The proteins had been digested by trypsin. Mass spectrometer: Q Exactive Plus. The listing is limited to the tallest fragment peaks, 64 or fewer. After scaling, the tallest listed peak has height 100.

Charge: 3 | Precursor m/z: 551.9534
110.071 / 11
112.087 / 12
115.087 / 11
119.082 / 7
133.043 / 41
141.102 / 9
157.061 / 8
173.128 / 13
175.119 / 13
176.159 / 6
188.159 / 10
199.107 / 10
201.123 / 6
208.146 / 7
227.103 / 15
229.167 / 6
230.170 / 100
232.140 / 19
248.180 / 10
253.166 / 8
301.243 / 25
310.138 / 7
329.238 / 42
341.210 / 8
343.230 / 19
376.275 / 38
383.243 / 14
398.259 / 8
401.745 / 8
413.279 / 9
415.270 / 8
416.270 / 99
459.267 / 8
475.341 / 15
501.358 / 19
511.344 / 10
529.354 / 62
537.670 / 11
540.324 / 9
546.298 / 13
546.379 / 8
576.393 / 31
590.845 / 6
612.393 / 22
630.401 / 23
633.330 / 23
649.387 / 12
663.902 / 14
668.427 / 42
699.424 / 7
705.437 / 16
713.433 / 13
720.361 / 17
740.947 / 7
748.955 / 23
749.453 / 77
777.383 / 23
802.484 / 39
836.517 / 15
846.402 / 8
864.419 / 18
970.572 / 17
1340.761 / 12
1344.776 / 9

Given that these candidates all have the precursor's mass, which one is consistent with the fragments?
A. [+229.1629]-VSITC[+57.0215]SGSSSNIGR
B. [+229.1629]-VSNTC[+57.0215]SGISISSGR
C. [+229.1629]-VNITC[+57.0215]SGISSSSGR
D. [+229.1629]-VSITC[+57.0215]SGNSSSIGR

The answer is A, [+229.1629]-VSITC[+57.0215]SGSSSNIGR.

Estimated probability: 99%
Fragment matches: 112.087 imm R-NH3, 133.043 imm C(cam), 175.119 y1, 230.170 intact tag, 232.140 y2, 301.243 a1, 329.238 b1, 398.259 b2-H2O, 416.270 b2, 459.267 y4, 501.358 a3, 511.344 b3-H2O, 529.354 b3, 546.298 y5, 612.393 b4-H2O, 630.401 b4, 633.330 y6, 720.361 y7, 777.383 y8, 846.402 y9-H2O, 864.419 y9
Probably co-isolated: [+229.1629]-VSIRPAPETVK[+229.1629] [z=3] - 376.275 y1, 475.341 y2, 576.393 y3, 705.437 y4, 802.484 y5, 970.572 y7